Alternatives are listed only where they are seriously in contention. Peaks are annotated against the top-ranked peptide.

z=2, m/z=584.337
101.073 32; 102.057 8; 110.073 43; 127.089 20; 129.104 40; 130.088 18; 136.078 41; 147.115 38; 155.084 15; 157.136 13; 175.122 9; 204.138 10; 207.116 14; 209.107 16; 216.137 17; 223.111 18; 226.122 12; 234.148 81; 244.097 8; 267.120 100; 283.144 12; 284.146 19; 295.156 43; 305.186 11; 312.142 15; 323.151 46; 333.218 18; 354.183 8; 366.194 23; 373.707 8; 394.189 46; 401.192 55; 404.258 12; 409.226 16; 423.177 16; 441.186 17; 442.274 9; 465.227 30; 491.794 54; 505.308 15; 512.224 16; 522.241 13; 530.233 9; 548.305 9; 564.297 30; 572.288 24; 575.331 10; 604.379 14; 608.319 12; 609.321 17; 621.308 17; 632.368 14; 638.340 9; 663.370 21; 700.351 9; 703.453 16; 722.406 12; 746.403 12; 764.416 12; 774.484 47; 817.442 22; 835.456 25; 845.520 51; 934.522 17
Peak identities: 234.15 = y2, 491.79 = y10^2+, 845.52 = y9, 774.48 = y8, 394.19 = b5, 323.15 = b4, 110.07 = imm(H), 295.16 = a4, 129.10 = y1-H2O, 147.12 = y1, 564.30 = b7, 465.23 = b6, 835.46 = b10, 366.19 = a5, 817.44 = b10-H2O, 663.37 = b8, 333.22 = y3, 130.09 = y1-NH3, 216.14 = y2-H2O, 934.52 = b11, 409.23 = b10-H2O^2+, 209.11 = AH internal, 505.31 = y5, 604.38 = y6, 764.42 = b9, 404.26 = y4, 746.40 = b9-H2O, 575.33 = prec-H2O^2+, 373.71 = b9-H2O^2+
Putative IDs:
1) GGAHAAVVTAVSK	0.99
Mods: none
Calculated monoisotopic mass: 1166.6408 Da
Intensity explained: 56%
Cleavages seen: 10 of 12
Protein: Alcohol dehydrogenase (adhP, A0A2R7ZZ46)
Location: 230-242
Species: Carnobacterium divergens
Peptide ends: one end was not made by the enzyme

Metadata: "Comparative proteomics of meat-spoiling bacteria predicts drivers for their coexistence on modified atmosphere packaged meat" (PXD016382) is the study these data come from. Experimental condition: material: bacterial cells; medium: meat simulation medium; time: exponential growth phase. Digestion enzyme: trypsin. Measured on Q Exactive HF-X (HCD).